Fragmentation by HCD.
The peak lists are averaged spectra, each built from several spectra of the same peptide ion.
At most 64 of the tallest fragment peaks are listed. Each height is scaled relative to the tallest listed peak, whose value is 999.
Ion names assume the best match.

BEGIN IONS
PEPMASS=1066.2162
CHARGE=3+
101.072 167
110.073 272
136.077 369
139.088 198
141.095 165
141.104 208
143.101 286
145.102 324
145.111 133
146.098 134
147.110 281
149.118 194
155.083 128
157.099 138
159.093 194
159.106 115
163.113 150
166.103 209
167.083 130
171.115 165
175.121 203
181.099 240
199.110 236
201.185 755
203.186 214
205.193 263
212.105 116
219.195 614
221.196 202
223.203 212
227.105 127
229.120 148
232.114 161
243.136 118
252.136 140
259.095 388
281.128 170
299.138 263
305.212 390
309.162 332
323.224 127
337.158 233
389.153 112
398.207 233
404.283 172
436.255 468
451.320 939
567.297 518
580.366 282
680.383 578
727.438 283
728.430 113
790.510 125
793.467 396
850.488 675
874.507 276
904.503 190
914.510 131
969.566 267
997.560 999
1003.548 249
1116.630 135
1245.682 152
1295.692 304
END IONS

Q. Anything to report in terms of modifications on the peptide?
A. Yes. Modification entry: an iTRAQ 8-plex tag on the N-terminus, carbamidomethylation on C14 and an iTRAQ 8-plex tag on K22.

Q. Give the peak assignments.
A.
| m/z | ion |
|---|---|
| 101.072 | immonium Q |
| 281.128 | internal PSN-H2O |
| 299.138 | internal PSN |
| 305.212 | intact tag |
| 389.153 | internal C(cam)VE |
| 398.207 | internal PTAQ |
| 436.255 | b1 |
| 451.320 | y1 |
| 567.297 | b2 |
| 580.366 | y2 |
| 680.383 | b3 |
| 727.438 | y3 |
| 728.430 | y3 13C |
| 793.467 | b4 |
| 850.488 | b5 |
| 874.507 | y4 |
| 969.566 | a6 |
| 997.560 | b6 |
| 1003.548 | y5 |
| 1116.630 | y6 |
| 1245.682 | y7 |
| 1295.692 | b9 |

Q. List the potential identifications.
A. (itraq8)-MMILGFPSNPTAQC(cam)VELEFFEK(itraq8)
Confidence: near certain
Alternative assignments: -

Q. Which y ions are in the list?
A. y1, y2, y3, y4, y5, y6 and y7.

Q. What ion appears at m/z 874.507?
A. m/z 874.507 = y4; the last 4 residues (FFEK), charge 1+.

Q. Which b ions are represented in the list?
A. b1, b2, b3, b4, b5, b6 and b9.